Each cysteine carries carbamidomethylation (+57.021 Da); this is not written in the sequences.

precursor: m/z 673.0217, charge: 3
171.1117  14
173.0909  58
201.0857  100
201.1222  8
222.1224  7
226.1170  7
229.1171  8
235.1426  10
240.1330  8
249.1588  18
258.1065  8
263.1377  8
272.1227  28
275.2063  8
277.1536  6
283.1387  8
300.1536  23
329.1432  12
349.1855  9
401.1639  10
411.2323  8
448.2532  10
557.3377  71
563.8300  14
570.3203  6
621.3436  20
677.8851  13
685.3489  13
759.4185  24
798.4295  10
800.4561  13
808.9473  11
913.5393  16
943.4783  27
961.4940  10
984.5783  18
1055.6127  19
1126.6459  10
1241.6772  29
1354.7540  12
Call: AEAEVYLN(deam)AAALKDPANKK, 99%
Mods: deamidation on N8 | Explained intensity: 83% | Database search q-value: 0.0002 | Protein: ATP-dependent zinc metalloprotease FtsH (ftsH, A5FGN4) | Residues: 68-86 | Organism: Flavobacterium johnsoniae
Annotated peaks: 201.0857: b2, 557.3377: y5, 173.0909: a2, 1241.6772: y12, 272.1227: b3, 759.4185: y14^2, 300.1536: int. AEV, 621.3436: y12^2, 1055.6127: y10, 984.5783: y9, 249.1588: int. YL-CO, 913.5393: y8, 563.8300: y11^2, 677.8851: y13^2, 800.4561: y7, 1354.7540: y13, 329.1432: int. N(deam)AAA, 808.9473: y15^2, 235.1426: int. VY-CO, 1126.6459: y11, 401.1639: b4, 229.1171: int. EV, 201.1222: int. EV-CO, 263.1377: int. VY, 283.1387: int. PAN, 258.1065: int. N(deam)AA, 411.2323: int. PANK, 275.2063: y2, 277.1536: int. YL

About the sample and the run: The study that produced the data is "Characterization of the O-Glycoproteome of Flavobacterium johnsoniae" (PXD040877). In terms of species, the sample is from Flavobacterium johnsoniae UW101. Experimental condition: strain: UW101; material: soluble fraction; extract: SDS-PAGE gel bands, trypsin digest. Digestion protease: trypsin. Recorded on Orbitrap Fusion Lumos.